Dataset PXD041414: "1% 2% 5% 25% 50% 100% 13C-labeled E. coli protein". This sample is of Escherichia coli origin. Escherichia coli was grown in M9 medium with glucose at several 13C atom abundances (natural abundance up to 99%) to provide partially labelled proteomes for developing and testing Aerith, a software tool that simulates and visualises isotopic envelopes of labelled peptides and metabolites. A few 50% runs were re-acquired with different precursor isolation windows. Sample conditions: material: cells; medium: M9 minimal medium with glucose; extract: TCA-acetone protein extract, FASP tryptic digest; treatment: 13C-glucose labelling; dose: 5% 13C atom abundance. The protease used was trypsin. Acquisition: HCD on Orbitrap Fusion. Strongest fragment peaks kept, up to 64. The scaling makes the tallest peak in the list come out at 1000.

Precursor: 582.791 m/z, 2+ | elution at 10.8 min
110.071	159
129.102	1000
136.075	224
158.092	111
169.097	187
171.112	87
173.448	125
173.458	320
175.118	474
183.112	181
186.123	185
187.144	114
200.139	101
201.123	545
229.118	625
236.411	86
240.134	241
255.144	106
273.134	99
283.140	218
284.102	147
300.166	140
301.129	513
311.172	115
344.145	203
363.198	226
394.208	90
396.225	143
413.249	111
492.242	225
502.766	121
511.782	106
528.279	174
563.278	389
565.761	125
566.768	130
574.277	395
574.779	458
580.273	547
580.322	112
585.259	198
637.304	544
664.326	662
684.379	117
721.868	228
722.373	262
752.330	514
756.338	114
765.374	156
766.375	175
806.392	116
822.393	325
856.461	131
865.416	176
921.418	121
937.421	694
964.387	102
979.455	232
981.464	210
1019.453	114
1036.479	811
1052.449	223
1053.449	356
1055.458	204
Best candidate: KGNLDANNYR
Confidence: firm
PTMs: none
Chemical formula: C48H77N17O17
Calculated monoisotopic mass: 1163.5683 Da
Explained intensity: 32%
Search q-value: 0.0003
Species: Escherichia coli
Observed mass: 1163.567 Da
Interpreted peaks: 136.075 = Imm-Y | 158.092 = y(1)-17 | 169.097 = b(2)-17 | 175.118 = y(1) | 186.123 = b(2) | 283.140 = b(3)-17 | 300.166 = b(3) | 396.225 = b(4)-17 | 413.249 = b(4) | 528.279 = b(5) | 574.277 = p-17(2+) | 574.779 = p-17(2+) 13C | 637.304 = y(5) | 752.330 = y(6) | 865.416 = y(7) | 979.455 = y(8) | 1019.453 = y(9)-17 | 1036.479 = y(9)